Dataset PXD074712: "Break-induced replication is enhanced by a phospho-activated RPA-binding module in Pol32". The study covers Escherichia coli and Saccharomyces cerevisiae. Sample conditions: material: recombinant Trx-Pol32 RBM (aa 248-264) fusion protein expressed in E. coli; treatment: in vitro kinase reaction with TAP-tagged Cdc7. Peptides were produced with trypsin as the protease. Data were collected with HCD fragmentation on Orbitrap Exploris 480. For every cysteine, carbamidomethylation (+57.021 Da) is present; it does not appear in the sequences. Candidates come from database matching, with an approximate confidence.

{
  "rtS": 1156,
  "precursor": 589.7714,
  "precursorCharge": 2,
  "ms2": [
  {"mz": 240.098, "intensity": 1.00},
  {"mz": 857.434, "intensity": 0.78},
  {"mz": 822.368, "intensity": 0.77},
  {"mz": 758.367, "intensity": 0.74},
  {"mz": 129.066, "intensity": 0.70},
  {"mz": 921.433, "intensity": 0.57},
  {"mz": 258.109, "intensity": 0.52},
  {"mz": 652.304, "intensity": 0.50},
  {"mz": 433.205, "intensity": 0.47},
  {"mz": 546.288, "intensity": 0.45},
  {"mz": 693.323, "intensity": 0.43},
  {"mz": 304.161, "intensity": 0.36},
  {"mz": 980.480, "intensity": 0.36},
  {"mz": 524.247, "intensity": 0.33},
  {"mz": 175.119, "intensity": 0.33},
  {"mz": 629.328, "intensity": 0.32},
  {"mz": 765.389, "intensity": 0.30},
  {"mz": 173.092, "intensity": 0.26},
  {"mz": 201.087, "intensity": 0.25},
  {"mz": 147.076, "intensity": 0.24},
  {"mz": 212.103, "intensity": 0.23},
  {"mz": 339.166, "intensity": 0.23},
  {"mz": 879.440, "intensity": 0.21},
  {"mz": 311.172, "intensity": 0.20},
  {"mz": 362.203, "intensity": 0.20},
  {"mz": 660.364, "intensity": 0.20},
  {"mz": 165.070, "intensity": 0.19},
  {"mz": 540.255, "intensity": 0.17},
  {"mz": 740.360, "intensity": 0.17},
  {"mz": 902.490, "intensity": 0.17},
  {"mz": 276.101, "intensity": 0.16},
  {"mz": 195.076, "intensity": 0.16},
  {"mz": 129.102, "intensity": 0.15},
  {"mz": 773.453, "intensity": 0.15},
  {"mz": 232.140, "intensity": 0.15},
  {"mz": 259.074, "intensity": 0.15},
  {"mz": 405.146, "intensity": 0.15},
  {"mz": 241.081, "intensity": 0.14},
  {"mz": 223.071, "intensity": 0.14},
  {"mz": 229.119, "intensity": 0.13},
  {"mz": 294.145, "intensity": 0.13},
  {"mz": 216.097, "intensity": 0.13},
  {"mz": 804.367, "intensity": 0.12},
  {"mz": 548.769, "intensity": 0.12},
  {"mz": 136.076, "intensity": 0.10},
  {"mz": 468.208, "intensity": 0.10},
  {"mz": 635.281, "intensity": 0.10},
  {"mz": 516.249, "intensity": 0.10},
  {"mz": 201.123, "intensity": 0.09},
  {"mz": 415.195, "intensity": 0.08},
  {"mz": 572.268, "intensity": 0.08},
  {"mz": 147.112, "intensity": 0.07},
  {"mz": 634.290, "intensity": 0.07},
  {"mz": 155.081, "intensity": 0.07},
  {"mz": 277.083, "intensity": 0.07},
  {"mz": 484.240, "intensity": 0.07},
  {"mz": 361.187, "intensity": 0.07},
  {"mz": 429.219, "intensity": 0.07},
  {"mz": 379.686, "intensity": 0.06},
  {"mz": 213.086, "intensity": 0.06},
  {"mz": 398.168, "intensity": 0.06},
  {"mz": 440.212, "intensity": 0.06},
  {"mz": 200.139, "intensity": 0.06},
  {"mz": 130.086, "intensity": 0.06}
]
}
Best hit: EQVEM[Oxidation]IEER
Match confidence: 99%
Monoisotopic mass: 1177.5285 Da
Explained intensity: 49%
Bonds covered: 7 of 8
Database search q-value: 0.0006
Protein: Transcriptional regulator YqjI (yqjI, P64588)
Neutral mass: 1177.528 Da
Residues whose order the peaks leave open: E1-Q2
Peak assignments: 240.098 (b2-H2O), 857.434 (y7-CH4SO), 822.368 (y6), 758.367 (y6-CH4SO), 921.433 (y7), 258.109 (b2), 433.205 (y3), 546.288 (y4), 693.323 (y5), 304.161 (y2), 175.119 (y1), 629.328 (y5-CH4SO), 339.166 (b3-H2O), 241.081 (b2-NH3), 468.208 (b4-H2O), 516.249 (y8-H2O 2+), 415.195 (y3-H2O)
Likely also present: M[Oxidation]QELAQVSQK (2+, m/z 589.30): 147.112 (y1), 276.101 (b2), 362.203 (y3), 405.146 (b3), 660.364 (y6), 773.453 (y7), 902.490 (y8)